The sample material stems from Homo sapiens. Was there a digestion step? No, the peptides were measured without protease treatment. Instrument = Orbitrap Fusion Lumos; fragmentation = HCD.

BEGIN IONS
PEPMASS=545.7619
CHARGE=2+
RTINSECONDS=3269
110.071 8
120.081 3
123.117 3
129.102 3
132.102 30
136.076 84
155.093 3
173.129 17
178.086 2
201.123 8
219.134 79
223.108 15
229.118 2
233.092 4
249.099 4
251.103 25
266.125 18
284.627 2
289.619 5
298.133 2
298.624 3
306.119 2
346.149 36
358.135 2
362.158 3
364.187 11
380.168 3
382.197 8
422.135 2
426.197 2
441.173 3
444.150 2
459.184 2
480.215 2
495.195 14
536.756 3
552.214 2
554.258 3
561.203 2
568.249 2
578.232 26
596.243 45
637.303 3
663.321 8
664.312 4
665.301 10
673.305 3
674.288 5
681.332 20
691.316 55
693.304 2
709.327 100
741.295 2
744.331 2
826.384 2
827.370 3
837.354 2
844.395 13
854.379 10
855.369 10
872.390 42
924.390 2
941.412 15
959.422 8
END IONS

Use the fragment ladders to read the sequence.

The precursor's neutral mass is 1089.509 Da, given m/z 545.7619 and charge 2+.

y ladder as read from the C-terminus, with water plus a proton (19.018) as the base:
y1 132.102: +113.084 = L/I
y2 219.134: +87.032 = S
y3 382.197: +163.063 = Y
Taking the last y ion from MH+ leaves 708.32 = residues not identified by this step

Reading the b ions from the N-terminus, with a proton (1.007) as the start:
b2 266.125: +265.118 = a gap that could be H + Q
b3 380.168: +114.043 = N
b4 495.195: +115.027 = D
b5 596.243: +101.048 = T
b6 709.327: +113.084 = L/I
b7 872.390: +163.063 = Y
b8 959.422: +87.032 = S
What remains between the final b ion and the whole peptide (MH+, less water)? 113.08 = L/I

That gives [gap 265.118]NDTLYSL; these steps do not settle the rest. Read L as L or I.

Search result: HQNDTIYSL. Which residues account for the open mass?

Gap 265.118 -> HQ (265.117)
Calculated mass 1089.509 Da; observed 1089.509 Da.

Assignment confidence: 0.99
Matched peaks: 132.102 y1+; 219.134 y2+; 382.197 y3+; 266.125 b2+; 380.168 b3+; 495.195 b4+; 596.243 b5+; 298.624 b5++; 709.327 b6+; 872.390 b7+; 959.422 b8+; 480.215 b8++; 201.123 y2-H2O+; 364.187 y3-H2O+; 249.099 b2-NH3+; 362.158 b3-H2O+; 578.232 b5-H2O+; 289.619 b5-H2O++; 691.316 b6-H2O+; 854.379 b7-H2O+; 855.369 b7-NH3+; 941.412 b8-H2O+; 568.249 a5+; 681.332 a6+; 844.395 a7+; 536.756 prec-H2O++; 223.108 int. YS-CO; 233.092 int. YS-H2O; 251.103 int. YS; 358.135 int. QND; 459.184 int. QNDT; 110.071 immonium H; 136.076 immonium Y